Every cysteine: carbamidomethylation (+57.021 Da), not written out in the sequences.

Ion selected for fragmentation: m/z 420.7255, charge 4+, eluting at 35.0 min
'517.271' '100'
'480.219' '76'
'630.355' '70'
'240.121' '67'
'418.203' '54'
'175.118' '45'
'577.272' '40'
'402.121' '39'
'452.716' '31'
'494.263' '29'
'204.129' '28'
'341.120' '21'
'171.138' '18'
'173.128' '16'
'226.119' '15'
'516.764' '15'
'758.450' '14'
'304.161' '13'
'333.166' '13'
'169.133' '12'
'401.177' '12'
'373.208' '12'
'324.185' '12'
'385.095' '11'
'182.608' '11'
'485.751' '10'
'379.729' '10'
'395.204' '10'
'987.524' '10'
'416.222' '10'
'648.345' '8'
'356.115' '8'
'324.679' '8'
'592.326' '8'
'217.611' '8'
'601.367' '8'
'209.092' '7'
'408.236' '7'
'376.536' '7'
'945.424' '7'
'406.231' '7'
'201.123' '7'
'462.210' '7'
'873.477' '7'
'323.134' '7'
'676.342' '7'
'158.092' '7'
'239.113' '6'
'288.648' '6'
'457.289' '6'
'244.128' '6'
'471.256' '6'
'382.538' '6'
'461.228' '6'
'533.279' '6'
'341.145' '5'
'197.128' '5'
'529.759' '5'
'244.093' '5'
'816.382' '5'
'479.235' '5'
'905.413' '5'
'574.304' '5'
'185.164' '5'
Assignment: QPRDPVNDKLVNER
Probability correct: 99%
Formula: C70H118N24O24
Theoretical neutral mass: 1678.8751 Da
Backbone bonds with an ion: 10 of 13
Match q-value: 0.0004
Source protein: Sodium/potassium-transporting ATPase subunit alpha (A4LAB2)
Protein positions: 840-853
Precursor neutral mass: 1678.873 Da
Residues whose order the peaks leave open: Q1-P2, R3-D4, P5-V6
Peak assignments: 175.12 -> y1 | 304.16 -> y2 | 418.20 -> y3 | 517.27 -> y4 | 630.36 -> y5 | 758.45 -> y6 | 379.73 -> y6^2+ | 873.48 -> y7 | 987.52 -> y8 | 494.26 -> y8^2+ | 592.33 -> y10^2+ | 226.12 -> b2 | 158.09 -> y1-NH3 | 401.18 -> y3-NH3 | 485.75 -> y8-NH3^2+ | 209.09 -> b2-NH3 | 182.61 -> b3-H2O^2+ | 479.24 -> b4-H2O | 480.22 -> b4-NH3 | 240.12 -> b4-H2O^2+ | 577.27 -> b5-NH3 | 288.65 -> b5-H2O^2+ | 676.34 -> b6-NH3 | 395.20 -> b7-H2O^2+ | 905.41 -> b8-NH3 | 452.72 -> b8-H2O^2+ | 516.76 -> b9-H2O^2+ | 416.22 -> p-H2O^4+ | 169.13 -> int. PV-CO | 197.13 -> int. PV | 244.09 -> int. NE | 244.13 -> int. DK | 471.26 -> int. NDKL

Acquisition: The study covers Homo sapiens and Doryteuthis pealeii. The digest was prepared with trypsin. Fragmentation: HCD; instrument: Orbitrap Exploris 480.